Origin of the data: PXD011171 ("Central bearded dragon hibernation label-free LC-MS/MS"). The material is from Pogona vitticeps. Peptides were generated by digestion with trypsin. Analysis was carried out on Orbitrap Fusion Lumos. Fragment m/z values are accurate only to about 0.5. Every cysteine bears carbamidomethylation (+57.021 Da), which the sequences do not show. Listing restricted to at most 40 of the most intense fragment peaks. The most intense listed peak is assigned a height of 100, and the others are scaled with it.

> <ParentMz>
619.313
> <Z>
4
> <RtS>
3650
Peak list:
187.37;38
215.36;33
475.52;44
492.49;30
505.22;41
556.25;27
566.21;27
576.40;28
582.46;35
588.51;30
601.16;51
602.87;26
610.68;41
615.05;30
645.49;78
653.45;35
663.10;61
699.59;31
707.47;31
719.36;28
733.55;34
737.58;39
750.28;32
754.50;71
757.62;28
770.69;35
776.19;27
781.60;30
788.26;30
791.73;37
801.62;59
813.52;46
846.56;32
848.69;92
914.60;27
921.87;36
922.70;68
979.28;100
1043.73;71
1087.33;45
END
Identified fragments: 475.52 is y4, 588.51 is y5 +L, 645.49 is y6 +G, 801.62 is y8 +GV, 914.60 is y9 +L, 1043.73 is y10 +E, 733.55 is y13^2 +YMK, 848.69 is y15^2 +DD, 566.21 is y15^3, 979.28 is y17^2 +NF, 653.45 is y17^3, 1087.33 is y19^2 +SE, 754.50 is y20^3 +S, 215.36 is b2 +LT
Assignment: LTSSENFDDYMKELGVGLATRK
Assignment confidence: very high
Modified residues: none
Matched intensity: 44%
Organism: Pogona vitticeps
Measured neutral mass: 2473.223 Da